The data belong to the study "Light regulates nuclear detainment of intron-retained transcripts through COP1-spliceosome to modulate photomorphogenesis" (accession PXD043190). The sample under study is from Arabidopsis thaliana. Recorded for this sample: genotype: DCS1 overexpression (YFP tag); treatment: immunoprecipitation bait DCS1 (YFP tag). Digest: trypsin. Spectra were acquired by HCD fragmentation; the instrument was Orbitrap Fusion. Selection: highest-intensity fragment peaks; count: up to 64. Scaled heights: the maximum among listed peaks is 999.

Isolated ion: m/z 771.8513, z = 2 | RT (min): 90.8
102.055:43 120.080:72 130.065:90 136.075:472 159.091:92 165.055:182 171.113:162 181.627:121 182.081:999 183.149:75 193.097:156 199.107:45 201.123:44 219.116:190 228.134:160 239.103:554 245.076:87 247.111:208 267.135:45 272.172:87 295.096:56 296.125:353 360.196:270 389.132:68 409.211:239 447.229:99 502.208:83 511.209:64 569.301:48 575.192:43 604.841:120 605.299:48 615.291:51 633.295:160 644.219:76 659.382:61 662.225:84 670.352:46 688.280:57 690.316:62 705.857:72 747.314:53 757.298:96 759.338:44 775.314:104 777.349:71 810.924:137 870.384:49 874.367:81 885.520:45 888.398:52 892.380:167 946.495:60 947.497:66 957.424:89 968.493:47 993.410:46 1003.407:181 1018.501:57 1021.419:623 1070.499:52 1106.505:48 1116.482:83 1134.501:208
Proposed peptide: M(ox)VLSGEGSDEILGGY (confidence 99%)
Explained intensity: 70%
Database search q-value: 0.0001
Neutral mass: 1541.688 Da
Residues whose order the peaks leave open: M1-V2, G5-E6
Assigned peaks:
102.055 43 imm(E)
120.080 72 unknown
130.065 90 unknown
136.075 472 imm(Y)
159.091 92 unknown
165.055 182 unknown
171.113 162 internal LG
181.627 121 unknown
182.081 999 y1
183.149 75 unknown
193.097 156 unknown
199.107 45 unknown
201.123 44 internal LS
219.116 190 a2
228.134 160 internal LGG
239.103 554 y2
245.076 87 internal DE
247.111 208 b2
267.135 45 unknown
272.172 87 unknown
295.096 56 unknown
296.125 353 y3
360.196 270 b3
389.132 68 internal EGSD
409.211 239 y4
447.229 99 b4
502.208 83 unknown
511.209 64 unknown
569.301 48 unknown
575.192 43 unknown
604.841 120 unknown
605.299 48 a6
615.291 51 b6-H2O
633.295 160 b6
644.219 76 unknown
659.382 61 unknown
662.225 84 unknown
670.352 46 unknown
688.280 57 unknown
690.316 62 b7
705.857 72 unknown
747.314 53 unknown
757.298 96 unknown
759.338 44 b8-H2O
775.314 104 unknown
777.349 71 b8
810.924 137 unknown
870.384 49 unknown
874.367 81 b9-H2O
885.520 45 unknown
888.398 52 unknown
892.380 167 b9
946.495 60 unknown
947.497 66 unknown
957.424 89 b10-CH4SO
968.493 47 unknown
993.410 46 unknown
1003.407 181 b10-H2O
1018.501 57 unknown
1021.419 623 b10
1070.499 52 b11-CH4SO
1106.505 48 a11
1116.482 83 b11-H2O
1134.501 208 b11